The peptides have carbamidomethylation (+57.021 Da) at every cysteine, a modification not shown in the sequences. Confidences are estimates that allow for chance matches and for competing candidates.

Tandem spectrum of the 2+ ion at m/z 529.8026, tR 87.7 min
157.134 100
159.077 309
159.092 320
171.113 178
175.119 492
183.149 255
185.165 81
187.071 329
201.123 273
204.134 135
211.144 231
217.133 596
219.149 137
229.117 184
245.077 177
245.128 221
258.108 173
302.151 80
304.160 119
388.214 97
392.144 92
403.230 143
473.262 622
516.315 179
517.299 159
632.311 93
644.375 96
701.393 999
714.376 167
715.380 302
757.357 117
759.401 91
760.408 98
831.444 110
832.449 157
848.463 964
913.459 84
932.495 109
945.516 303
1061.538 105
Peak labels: 175.119 y(1) +R, 304.160 y(2) +E, 403.230 y(3) +V, 516.315 y(4) +L, 644.375 y(5) +Q, 701.393 y(6) +G, 848.463 y(7) +F, 945.516 y(8) +P, 473.262 y(8)(2+), 211.144 b(2) +IP, 183.149 a(2), 201.123 int(VE-28), 217.133 int(PF-28), 229.117 int(VE), 245.128 int(PF), 302.151 int(PFG)
Leading candidate: IPFGQLVER
Chance of being right: 0.99
Mods: none; Formula: C49H79N13O13; Theoretical neutral mass: 1057.5920 Da; Matched intensity: 61%; Backbone bonds with an ion: 8 of 8; Source protein: Methyltransferase (SPO3451, Q5LMW1); Position in protein: 281-289; Species: Ruegeria pomeroyi; Measured neutral mass: 1057.591 Da; Residues whose order the peaks leave open: none
Likely interfering peptide: DAAVAVETAKDWVGR/3 at m/z 529.94, with 187.071 b(2), 258.108 b(3), 632.311 y(5), 760.408 y(6), 831.444 y(7), 932.495 y(8), 1061.538 y(9)

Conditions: Species in the dataset: Alteromonas macleodii and Ruegeria pomeroyi DSS-3. Sample conditions: strain: DSS-3; material: cells; medium: glucose + acetate. Protease for the digest: trypsin. Recorded on Orbitrap Fusion.